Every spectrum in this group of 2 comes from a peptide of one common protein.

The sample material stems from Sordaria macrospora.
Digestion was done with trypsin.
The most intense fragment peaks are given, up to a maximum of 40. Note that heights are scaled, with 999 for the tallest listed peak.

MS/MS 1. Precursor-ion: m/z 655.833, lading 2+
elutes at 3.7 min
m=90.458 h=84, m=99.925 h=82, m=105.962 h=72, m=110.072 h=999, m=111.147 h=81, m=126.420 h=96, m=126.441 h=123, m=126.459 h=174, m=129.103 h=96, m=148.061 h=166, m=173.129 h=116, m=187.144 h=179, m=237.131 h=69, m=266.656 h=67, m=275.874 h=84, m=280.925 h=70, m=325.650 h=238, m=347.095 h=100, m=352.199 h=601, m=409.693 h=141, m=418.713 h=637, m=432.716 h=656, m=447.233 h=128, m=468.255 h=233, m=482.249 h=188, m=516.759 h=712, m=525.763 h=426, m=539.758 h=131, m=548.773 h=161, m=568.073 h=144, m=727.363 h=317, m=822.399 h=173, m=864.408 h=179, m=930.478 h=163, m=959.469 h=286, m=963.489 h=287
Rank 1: TIHHTHHVSLE
Certainty: 0.99
Peak annotations:
immonium H 110.072
y1 148.061
a2 187.144
b3 352.199
b7^2 432.716
b8^2 482.249
b9-H2O^2 516.759
b9^2 525.763
y9-H2O^2 539.758
y9^2 548.773
b6 727.363
y7 822.399
b7 864.408
y8 959.469
b8 963.489

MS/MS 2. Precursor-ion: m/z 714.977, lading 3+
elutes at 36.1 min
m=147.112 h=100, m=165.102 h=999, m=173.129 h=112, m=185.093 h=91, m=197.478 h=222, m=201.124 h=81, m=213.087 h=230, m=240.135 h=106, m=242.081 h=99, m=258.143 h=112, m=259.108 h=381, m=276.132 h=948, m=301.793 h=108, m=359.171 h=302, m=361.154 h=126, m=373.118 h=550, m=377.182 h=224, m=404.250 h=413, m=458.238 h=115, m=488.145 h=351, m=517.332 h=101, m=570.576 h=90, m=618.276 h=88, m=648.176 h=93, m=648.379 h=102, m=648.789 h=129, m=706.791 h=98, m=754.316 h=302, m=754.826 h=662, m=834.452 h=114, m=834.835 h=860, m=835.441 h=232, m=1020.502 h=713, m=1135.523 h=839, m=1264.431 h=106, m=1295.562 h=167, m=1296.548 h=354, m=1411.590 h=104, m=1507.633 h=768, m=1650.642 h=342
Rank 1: FQTVC(+57.02)PDC(+57.02)N(+0.98)GEGEMIKEK
Certainty: 0.99
Peak annotations:
y1 147.112
int(TV-CO) 173.129
int(PD-CO) 185.093
int(TV) 201.124
int(PD) 213.087
y2-H2O 258.143
b2-NH3 259.108
b2 276.132
b3-H2O 359.171
int(TVC(+57.02)) 361.154
int(C(+57.02)PD) 373.118
b3 377.182
y3 404.250
b4-H2O 458.238
int(PDC(+57.02)N(+0.98)) 488.145
y4 517.332
b5-H2O 618.276
y5 648.379
y13^2 754.316
y7 834.452
y9 1020.502
y10 1135.523
y11 1295.562
y13 1507.633
y14-NH3 1650.642

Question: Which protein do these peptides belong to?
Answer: Mitochondrial protein import protein MAS5 (SMACR_00364, A0A8S8ZR98).

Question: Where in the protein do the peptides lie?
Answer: TIHHTHHVSLE (122-132), FQTVCPDCNGEGEMIKEK (188-205).

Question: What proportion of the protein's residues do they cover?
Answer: 29 of 414 residues, which is 7%.